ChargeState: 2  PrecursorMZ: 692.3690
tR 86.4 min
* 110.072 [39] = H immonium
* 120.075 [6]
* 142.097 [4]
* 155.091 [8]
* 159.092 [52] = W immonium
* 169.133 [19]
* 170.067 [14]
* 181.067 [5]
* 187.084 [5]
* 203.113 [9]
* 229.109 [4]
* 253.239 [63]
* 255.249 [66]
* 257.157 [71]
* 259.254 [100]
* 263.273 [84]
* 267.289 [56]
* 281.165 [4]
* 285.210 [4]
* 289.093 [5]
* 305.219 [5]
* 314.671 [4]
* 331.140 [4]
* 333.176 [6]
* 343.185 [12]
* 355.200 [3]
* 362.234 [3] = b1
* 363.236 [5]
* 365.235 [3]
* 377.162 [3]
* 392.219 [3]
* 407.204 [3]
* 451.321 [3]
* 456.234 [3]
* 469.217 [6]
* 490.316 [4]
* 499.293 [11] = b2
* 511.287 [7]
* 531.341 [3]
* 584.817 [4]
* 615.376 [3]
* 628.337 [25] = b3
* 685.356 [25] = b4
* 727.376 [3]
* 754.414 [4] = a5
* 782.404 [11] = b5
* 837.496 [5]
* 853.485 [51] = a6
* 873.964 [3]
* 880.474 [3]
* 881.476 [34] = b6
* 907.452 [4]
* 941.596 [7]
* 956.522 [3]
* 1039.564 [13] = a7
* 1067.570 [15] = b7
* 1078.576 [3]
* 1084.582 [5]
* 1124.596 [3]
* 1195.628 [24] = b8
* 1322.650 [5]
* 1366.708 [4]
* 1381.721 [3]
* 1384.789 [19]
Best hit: (tmtpro)-GHEGPVWQVA [99%]
Mods: a TMTpro tag on the N-terminus; Chemical formula: C57[13C]7H95N15[15N]2O17; Theoretical neutral mass: 1382.7267 Da; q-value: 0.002; Neutral mass: 1382.723 Da; Residues the ladder does not order: V9-A10

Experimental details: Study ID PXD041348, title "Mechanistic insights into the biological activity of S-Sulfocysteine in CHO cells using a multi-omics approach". The sample was sourced from Cricetulus griseus. Conditions of this sample: run type: fraction series; strain: CHO-K1 GS; material: cells; extract: tryptic peptides, high pH reversed-phase fraction; fraction: fraction 2. Protein digestion was performed with trypsin. Spectra from timsTOF Pro.